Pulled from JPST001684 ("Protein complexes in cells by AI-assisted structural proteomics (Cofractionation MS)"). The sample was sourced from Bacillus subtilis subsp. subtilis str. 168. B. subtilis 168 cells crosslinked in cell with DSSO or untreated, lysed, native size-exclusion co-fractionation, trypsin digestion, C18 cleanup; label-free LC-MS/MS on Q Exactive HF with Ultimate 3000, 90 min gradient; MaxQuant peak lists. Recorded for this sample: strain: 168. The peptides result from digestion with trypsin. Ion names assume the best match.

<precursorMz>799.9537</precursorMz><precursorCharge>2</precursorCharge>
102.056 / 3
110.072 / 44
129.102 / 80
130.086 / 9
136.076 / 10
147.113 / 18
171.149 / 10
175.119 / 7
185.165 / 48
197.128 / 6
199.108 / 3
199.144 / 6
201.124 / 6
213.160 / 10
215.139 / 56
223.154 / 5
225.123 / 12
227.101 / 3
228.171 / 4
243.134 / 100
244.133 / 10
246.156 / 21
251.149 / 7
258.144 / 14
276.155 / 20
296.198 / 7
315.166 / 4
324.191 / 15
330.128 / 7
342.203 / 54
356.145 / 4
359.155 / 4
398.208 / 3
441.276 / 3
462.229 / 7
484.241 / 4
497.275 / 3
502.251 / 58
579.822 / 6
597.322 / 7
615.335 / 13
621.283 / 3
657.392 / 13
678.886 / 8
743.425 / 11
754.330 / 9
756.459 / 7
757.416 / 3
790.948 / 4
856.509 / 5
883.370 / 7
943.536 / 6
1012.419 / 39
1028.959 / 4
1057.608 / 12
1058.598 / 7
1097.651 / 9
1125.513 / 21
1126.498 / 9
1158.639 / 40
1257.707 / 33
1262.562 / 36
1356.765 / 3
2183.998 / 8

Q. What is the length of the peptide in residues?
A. 14 residues in total.

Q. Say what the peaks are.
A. y1 (147.113), y2 (276.155), y4 (502.251), y5 (615.335), y6 (743.425), y7 (856.509), y8 (943.536), y10 (1158.639), y10^2 (579.822), y11 (1257.707), y12 (1356.765), y12^2 (678.886), b2 (243.134), b3 (342.203), b4 (441.276), b10 (1097.651), y1-18 (129.102), y1-17 (130.086), y2-18 (258.144), y4-18 (484.241), y5-18 (597.322), b2-18 (225.123), b3-18 (324.191), a1 (102.056), a2 (215.139), parent-18^2 (790.948), internal VV-28 (171.149), internal LV-28 (185.165), internal PE-28 (199.108), internal VV (199.144), internal VT (201.124), internal LV (213.160), internal PE (227.101), internal VTN (315.166), internal PEE (356.145)

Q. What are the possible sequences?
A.
* ELVVTNSIKLPEEK (confidence 0.99)

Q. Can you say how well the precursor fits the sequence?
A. Using the theoretical m/z of 799.9536, one obtains an error of +0.1 ppm.

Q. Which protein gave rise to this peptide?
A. Ribose-phosphate pyrophosphokinase (prs, P14193), residues 272 to 285.

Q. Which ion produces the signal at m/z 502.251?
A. Peak m/z 502.251 -> y4: the last 4 residues (PEEK), charge 1+.